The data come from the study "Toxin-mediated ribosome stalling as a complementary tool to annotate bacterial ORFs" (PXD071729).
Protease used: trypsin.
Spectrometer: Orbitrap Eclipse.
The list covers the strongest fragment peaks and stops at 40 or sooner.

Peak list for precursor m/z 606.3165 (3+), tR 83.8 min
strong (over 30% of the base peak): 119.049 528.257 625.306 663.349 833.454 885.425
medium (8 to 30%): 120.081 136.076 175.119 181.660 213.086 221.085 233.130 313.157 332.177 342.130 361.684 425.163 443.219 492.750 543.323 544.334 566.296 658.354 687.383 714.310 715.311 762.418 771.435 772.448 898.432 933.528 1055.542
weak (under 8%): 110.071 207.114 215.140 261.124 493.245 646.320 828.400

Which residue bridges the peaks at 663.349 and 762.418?
A gap of 99.069 fits valine (V), residue mass 99.068.

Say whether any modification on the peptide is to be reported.
No.

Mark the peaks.
175.119	y1 +R
566.296	y4 +YLD
663.349	y5 +P
332.177	y5²⁺
762.418	y6 +V
833.454	y7 +A
207.114	b4²⁺
528.257	b5 +D
625.306	b6 +P
313.157	b6²⁺
361.684	b7²⁺ +P
885.425	b8 +Y
443.219	b8²⁺
492.750	b9²⁺ +V
1055.542	b10 +A
646.320	y5-NH3
213.086	int DP
233.130	int PY-CO
261.124	int PY
136.076	imm. Y

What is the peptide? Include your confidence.
RAQGDPPYVAVPYLDR
Confidence in the match: very high, 99%

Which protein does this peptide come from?
UDP-N-acetylglucosamine--N-acetylmuramyl-(pentapeptide) pyrophosphoryl-undecaprenol N-acetylglucosamine transferase (murG, P9WJK9), residues 277 to 292.